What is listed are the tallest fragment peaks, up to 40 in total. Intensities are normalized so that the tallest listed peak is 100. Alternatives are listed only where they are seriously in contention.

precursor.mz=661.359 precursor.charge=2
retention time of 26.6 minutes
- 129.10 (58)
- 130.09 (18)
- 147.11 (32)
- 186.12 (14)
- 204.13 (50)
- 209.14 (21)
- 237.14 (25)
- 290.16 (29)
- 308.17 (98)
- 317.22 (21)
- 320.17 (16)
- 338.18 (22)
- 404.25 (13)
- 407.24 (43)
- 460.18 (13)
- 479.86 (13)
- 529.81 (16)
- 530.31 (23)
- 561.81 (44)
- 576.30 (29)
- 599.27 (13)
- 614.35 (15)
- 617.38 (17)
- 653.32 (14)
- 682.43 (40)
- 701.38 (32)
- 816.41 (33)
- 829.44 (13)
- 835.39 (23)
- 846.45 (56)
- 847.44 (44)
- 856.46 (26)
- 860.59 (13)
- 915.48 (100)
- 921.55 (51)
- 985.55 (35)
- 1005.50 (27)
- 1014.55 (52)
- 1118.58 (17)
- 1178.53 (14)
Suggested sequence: GIHVVDSPAEIGK
Confidence: 99%
Modified residues: none
Calculated monoisotopic mass: 1320.7038 Da
Bonds covered: 9 of 12
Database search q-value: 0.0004
Protein match: Succinate--CoA ligase [ADP-forming] subunit alpha (sucD, A5FFV4)
Protein positions: 271-283
Protein's organism: Flavobacterium johnsoniae
Measured neutral mass: 1320.703 Da
Termini: one end was not made by the enzyme
Assignments: y1-H2O (129.10); y1-NH3 (130.09); y1 (147.11); y2-H2O (186.12); y2 (204.13); int(HV-CO) (209.14); int(HV) (237.14); b3-H2O (290.16); b3 (308.17); y3 (317.22); b4 (407.24); y11²⁺ (576.30); y6 (614.35); y7 (701.38); y8 (816.41); y9 (915.48); b10 (1005.50); y10 (1014.55); b11 (1118.58)

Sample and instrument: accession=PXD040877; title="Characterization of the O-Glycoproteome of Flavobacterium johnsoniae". The origin of the sample is Flavobacterium johnsoniae UW101. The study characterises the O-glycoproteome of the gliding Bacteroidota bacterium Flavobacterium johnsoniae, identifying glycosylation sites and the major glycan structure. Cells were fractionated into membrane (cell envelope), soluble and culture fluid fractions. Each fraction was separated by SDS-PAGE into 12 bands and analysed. The protease used was trypsin. MS/MS acquired on Orbitrap Fusion Lumos.